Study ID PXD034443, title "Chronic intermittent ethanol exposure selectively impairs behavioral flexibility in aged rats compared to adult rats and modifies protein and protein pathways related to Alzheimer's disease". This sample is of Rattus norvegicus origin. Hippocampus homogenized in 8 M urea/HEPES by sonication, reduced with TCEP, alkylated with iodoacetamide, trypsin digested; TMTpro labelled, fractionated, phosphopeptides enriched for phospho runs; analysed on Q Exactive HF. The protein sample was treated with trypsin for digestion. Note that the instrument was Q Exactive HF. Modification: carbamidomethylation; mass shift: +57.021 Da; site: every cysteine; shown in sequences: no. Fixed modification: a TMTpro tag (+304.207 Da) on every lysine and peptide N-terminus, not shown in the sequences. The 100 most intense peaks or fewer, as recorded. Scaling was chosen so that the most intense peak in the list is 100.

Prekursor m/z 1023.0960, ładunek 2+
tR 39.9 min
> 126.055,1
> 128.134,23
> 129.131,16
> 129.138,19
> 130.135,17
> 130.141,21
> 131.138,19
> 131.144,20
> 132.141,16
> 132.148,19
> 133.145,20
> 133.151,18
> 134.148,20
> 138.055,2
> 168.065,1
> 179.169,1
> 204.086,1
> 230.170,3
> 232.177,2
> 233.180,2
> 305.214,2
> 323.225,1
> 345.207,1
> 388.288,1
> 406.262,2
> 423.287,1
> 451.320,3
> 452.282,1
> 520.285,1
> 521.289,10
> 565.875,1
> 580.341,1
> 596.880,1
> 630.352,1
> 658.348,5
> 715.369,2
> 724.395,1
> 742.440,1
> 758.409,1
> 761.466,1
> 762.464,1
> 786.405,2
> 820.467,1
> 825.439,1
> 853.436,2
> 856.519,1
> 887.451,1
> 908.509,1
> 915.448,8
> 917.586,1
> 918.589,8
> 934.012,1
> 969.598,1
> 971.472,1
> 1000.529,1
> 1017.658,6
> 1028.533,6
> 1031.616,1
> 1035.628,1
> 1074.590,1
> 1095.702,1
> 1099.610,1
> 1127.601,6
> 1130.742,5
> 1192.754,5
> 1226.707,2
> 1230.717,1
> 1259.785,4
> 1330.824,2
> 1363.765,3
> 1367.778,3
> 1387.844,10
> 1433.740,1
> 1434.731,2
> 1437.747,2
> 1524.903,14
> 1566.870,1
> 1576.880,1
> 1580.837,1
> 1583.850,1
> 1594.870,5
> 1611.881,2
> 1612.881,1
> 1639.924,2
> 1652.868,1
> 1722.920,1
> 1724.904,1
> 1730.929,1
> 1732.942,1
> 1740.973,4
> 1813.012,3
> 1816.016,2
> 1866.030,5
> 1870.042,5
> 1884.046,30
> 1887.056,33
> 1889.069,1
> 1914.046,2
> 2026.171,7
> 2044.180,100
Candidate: FQGSEPPKDK
Match probability: 60%
Observed mass: 2044.177 Da
Annotation:
- y_1, 451.320
- y_4, 1095.702
- y_5, 1192.754
- y_5²⁺, 596.880
- b_1, 452.282
- b_2, 580.341
- b_4, 724.395
- b_5, 853.436
- b_9, 1594.870
- b_9-H2O, 1576.880
- a_5, 825.439
- a_9, 1566.870
- intact tag, 305.214
- tag reporter, 128.134
- tag reporter, 129.131
- tag reporter, 129.138
- tag reporter, 130.135
- tag reporter, 130.141
- tag reporter, 131.138
- tag reporter, 131.144
- tag reporter, 132.141
- tag reporter, 132.148
- tag reporter, 133.145
- tag reporter, 133.151
- tag reporter, 134.148